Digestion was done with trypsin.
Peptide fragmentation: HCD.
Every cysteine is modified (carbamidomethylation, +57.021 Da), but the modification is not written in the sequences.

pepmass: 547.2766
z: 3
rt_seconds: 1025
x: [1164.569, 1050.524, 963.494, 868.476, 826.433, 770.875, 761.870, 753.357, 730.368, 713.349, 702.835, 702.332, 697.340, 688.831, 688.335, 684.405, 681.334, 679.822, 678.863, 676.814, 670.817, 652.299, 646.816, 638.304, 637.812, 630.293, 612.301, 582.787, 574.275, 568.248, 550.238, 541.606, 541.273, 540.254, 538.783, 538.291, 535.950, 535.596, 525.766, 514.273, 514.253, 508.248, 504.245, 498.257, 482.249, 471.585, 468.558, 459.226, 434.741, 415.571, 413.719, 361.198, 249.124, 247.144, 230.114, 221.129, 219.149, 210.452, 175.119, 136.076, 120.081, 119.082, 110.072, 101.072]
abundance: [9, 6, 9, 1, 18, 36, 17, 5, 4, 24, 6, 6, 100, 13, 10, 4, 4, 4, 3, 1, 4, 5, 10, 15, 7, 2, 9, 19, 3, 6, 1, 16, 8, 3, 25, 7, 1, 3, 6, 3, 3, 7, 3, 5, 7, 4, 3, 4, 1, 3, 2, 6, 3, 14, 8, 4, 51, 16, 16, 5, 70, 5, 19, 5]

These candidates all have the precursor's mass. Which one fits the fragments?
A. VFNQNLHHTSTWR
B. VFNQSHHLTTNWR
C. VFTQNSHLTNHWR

C

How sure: confident, 99%
Interpreted peaks: 101.072 is Q immonium, 110.072 is H immonium, 120.081 is F immonium, 175.119 is y1, 219.149 is a2, 221.129 is int(FT-CO), 230.114 is int(TQ), 247.144 is b2, 249.124 is int(FT), 361.198 is y2, 413.719 is y6 2+, 459.226 is b4-NH3, 482.249 is y7 2+, 498.257 is y3, 514.253 is y12 3+, 525.766 is y8 2+, 541.273 is precursor-H2O 3+, 541.606 is precursor-H2O 3+ isotope, 574.275 is y9-NH3 2+, 582.787 is y9 2+, 612.301 is y4, 637.812 is y10-H2O 2+, 638.304 is y10-NH3 2+, 646.816 is y10 2+, 688.335 is y11-H2O 2+, 688.831 is y11-NH3 2+, 697.340 is y11 2+, 713.349 is y5, 761.870 is y12-H2O 2+, 770.875 is y12 2+, 826.433 is y6, 963.494 is y7, 1050.524 is y8, 1164.569 is y9